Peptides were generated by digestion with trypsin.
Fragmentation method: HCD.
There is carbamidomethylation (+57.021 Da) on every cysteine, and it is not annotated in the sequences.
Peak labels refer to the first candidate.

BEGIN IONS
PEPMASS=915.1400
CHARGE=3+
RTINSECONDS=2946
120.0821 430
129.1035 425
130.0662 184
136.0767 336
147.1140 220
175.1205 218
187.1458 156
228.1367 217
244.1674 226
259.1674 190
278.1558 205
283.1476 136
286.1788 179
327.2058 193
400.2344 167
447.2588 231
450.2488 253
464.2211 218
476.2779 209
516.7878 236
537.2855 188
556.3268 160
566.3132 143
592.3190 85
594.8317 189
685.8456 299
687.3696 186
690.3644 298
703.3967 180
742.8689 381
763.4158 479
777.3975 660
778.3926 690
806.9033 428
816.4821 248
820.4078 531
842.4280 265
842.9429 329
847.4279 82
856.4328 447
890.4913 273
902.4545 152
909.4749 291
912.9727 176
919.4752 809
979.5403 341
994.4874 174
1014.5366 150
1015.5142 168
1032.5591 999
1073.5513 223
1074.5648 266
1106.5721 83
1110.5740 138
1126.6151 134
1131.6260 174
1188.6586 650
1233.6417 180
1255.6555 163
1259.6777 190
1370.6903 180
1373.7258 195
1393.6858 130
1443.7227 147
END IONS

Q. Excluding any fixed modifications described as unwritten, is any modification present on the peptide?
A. Negative.

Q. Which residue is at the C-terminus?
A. Lysine, K.

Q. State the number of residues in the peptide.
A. The peptide has 24 residues.

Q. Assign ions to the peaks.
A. {"147.1140": "y1", "278.1558": "y2", "464.2211": "y4", "592.3190": "y5", "820.4078": "y7", "919.4752": "y8", "1032.5591": "y9", "516.7878": "y9++", "1131.6260": "y10", "566.3132": "y10++", "1188.6586": "y11", "594.8317": "y11++", "1259.6777": "y12", "1373.7258": "y13", "687.3696": "y13++", "400.2344": "b3", "556.3268": "b5", "703.3967": "b6", "816.4821": "b7", "979.5403": "b8", "1126.6151": "b9", "1255.6555": "b10", "1370.6903": "b11", "685.8456": "b11++", "742.8689": "b12++", "778.3926": "b13++", "806.9033": "b14++", "856.4328": "b15++", "912.9727": "b16++", "1233.6417": "b22++", "129.1035": "y1-H2O", "902.4545": "y8-NH3", "1014.5366": "y9-H2O", "847.4279": "b15-H2O++", "909.4749": "parent-NH3+++", "228.1367": "internal-AGV", "327.2058": "internal-IVN", "120.0821": "F immonium", "136.0767": "Y immonium"}

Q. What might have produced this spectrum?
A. RKDGVFLYFEDNAGVIVNNKGEMK
Confidence: 0.99

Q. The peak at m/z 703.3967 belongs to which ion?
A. Peak m/z 703.3967 -> b6: the first 6 residues (RKDGVF), charge 1+.

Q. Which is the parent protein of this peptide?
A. Large ribosomal subunit protein uL14 (RPL23, P62829), residues 90 to 113.

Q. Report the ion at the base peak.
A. Ion y9 is the peak at m/z 1032.5591: the last 9 residues (IVNNKGEMK), charge 1+.